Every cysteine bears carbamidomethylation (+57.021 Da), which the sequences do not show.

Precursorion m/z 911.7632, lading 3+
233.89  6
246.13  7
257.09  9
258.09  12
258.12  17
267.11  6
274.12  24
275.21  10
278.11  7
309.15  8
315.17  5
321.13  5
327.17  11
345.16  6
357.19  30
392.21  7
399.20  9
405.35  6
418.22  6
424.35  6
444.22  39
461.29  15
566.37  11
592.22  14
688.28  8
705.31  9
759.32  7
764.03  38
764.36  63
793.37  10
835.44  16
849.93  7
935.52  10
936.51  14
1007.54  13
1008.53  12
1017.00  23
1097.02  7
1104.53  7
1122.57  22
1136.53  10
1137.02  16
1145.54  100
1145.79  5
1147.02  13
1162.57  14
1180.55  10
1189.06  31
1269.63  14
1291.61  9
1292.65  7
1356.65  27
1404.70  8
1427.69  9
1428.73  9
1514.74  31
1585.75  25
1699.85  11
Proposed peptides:
* VAWSPCGNYLASASFDATTCIWKK 0.99
Elemental formula: C123H181N31O36S2; Calculated mass: 2732.2727 Da; Matched intensity: 67%; Taxon: Homo sapiens; Measured neutral mass: 2732.268 Da; Residues the ladder does not order: V1-W3, G7-Y9, T19-I21
Peak labels:
246.13 → internal WS-CO
258.09 → internal PC
258.12 → internal AW
274.12 → internal WS
275.21 → y_2
278.11 → internal NY
345.16 → internal AWS
357.19 → b_3
418.22 → y_6++
444.22 → b_4
461.29 → y_3
592.22 → internal PCGNY
705.31 → internal PCGNYL
793.37 → y_14++
835.44 → y_6
849.93 → y_15++
936.51 → y_7
1007.54 → y_8
1008.53 → y_8 isotope
1017.00 → y_18++
1097.02 → y_19++
1104.53 → y_9-H2O
1122.57 → y_9
1136.53 → y_20-H2O++
1137.02 → y_20-NH3++
1145.54 → y_20++
1180.55 → y_21-NH3++
1189.06 → y_21++
1269.63 → y_10
1356.65 → y_11
1427.69 → y_12
1514.74 → y_13
1585.75 → y_14

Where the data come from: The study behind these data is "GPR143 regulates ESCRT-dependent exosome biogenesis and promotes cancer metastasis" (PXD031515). The origin of the sample is Homo sapiens. MS used: Q Exactive.